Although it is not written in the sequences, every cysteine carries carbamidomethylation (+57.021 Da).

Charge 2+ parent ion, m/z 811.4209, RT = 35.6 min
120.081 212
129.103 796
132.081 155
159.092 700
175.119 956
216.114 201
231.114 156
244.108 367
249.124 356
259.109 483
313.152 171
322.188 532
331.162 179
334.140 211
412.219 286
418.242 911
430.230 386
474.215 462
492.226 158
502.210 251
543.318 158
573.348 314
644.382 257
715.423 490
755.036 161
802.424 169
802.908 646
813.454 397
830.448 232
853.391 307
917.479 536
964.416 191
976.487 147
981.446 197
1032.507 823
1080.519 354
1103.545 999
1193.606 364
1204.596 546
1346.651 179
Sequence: RFASGAGSIELDAATR
ID confidence: probable
Other possibilities: none in contention
Monoisotopic mass: 1620.8220 Da
Mass error: +3.2 ppm
Fragment assignments:
175.119  y1
418.242  y4
802.908  prec-17^2
1204.596  b12
120.081  imm(F)
976.487  b10

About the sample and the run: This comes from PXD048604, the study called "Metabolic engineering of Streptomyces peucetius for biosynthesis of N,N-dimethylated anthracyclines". The specimen is from Streptomyces peucetius subsp. caesius. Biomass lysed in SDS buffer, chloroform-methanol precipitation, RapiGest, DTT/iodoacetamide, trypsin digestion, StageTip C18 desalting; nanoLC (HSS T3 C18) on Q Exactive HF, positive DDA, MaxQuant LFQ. The sample was digested using trypsin. Measured on Q Exactive HF (HCD).